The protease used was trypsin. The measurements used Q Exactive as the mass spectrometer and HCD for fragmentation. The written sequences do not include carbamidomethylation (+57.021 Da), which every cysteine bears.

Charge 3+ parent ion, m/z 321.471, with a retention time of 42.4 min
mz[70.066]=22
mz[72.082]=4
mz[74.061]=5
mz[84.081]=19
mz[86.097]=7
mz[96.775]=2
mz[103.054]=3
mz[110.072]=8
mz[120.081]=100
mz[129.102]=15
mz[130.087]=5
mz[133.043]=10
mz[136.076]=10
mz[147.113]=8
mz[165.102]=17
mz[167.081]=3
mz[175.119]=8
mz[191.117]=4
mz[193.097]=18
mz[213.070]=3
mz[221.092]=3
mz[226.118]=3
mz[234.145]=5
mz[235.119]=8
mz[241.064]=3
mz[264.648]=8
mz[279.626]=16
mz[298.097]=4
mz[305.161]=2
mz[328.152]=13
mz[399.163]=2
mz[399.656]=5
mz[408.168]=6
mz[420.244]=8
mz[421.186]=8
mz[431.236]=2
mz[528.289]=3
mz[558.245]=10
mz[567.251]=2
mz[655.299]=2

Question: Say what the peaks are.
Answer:
mz,ion
120.081,imm(F)
70.066,imm(P)
84.081,imm(K-NH3)
279.626,y4^2
129.102,y1-H2O
328.152,y5^2
558.245,y4
133.043,imm(C(cam))
110.072,imm(H)
421.186,y3
147.113,y1
235.119,PH internal
408.168,y6^2
130.087,y1-NH3
74.061,y1^2
399.656,y6-NH3^2
298.097,HC internal
655.299,y5

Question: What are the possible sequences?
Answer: FCPHCNK [0.99]

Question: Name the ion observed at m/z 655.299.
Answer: At m/z 655.299: y5, corresponding to the last 5 residues (PHCNK), charge 1+.

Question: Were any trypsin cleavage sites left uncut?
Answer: None were missed.

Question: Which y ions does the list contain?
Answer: y1, y3, y4, y5 and y6.